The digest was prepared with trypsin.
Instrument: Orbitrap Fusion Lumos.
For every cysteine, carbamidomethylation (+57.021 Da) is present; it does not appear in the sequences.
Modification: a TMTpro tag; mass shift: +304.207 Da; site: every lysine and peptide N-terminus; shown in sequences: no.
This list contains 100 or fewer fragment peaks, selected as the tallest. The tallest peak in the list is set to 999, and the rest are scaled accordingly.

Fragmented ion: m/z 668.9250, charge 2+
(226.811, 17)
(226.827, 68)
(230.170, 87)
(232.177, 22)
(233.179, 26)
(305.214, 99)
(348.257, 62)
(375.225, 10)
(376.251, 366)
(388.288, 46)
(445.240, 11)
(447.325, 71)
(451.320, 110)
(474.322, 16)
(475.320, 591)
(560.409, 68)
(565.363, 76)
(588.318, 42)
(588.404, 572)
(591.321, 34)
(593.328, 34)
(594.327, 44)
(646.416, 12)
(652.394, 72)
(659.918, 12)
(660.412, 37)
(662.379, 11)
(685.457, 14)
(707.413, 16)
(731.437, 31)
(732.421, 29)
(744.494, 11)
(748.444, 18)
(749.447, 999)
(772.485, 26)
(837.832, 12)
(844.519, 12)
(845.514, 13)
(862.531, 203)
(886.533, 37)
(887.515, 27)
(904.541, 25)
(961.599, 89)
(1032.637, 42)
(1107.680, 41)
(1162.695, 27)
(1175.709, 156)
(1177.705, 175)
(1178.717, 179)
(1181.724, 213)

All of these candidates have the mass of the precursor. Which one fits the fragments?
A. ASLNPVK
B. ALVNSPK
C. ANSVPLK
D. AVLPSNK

Option D: AVLPSNK. The b and y ion matches total 4 for A, 7 for B, 4 for C and 13 for D.

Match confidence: near certain
Labelled peaks: 749.447 -> y4 | 475.320 -> b2 | 588.404 -> b3 | 376.251 -> b1 | 862.531 -> y5 | 451.320 -> y1 | 305.214 -> intact tag | 961.599 -> y6 | 565.363 -> y2 | 652.394 -> y3 | 447.325 -> a2 | 560.409 -> a3 | 348.257 -> a1 | 660.412 -> precursor-NH3²⁺ | 886.533 -> b6 | 731.437 -> y4-H2O | 732.421 -> y4-NH3 | 772.485 -> b5 | 685.457 -> b4 | 659.918 -> precursor-H2O²⁺ | 844.519 -> y5-H2O | 744.494 -> a5 | 375.225 -> y4²⁺